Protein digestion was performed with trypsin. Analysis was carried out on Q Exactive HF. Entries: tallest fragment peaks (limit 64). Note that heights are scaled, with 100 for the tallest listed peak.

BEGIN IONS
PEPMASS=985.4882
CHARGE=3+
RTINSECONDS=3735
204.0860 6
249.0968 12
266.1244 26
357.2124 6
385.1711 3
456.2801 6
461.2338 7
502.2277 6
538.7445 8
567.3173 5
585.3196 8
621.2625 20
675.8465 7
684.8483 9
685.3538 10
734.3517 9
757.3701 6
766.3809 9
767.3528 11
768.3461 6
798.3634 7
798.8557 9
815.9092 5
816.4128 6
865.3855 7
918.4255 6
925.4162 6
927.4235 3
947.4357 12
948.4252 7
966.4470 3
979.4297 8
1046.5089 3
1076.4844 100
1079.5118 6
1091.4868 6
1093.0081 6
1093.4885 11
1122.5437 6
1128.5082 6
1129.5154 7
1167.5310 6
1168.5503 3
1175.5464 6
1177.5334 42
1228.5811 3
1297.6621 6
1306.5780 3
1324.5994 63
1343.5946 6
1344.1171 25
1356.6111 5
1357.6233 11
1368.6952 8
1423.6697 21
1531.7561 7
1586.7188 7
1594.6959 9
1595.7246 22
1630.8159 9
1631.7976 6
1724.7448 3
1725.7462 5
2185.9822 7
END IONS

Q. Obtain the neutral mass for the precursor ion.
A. 2953.443 Da, which is the difference m/z − 1.00728 multiplied by 3.

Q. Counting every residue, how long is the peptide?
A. 27 residues in total.

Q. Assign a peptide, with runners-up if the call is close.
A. EVKVEKPTADAEAYVFTPNMIC(cam)AGGEK - 0.90

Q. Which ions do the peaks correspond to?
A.
y5 461.23
y6 621.26
y7 734.35
y8 865.39
y9 979.43
y10 1076.48
y10++ 538.74
y11 1177.53
y12 1324.60
y13 1423.67
y14 1586.72
b3 357.21
b4 456.28
b5 585.32
b12 1297.66
b13 1368.70
b13++ 684.85
b14 1531.76
b14++ 766.38
b15 1630.82
b15++ 815.91
y12-H2O 1306.58
b5-H2O 567.32
b13-H2O++ 675.85
b14-H2O++ 757.37
PTAD internal 385.17
b13++ 13C 685.35
b15++ 13C 816.41

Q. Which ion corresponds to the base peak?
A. The ion y10 gives the peak at m/z 1076.4844; it corresponds to the last 10 residues (PNMICAGGEK), charge 1+.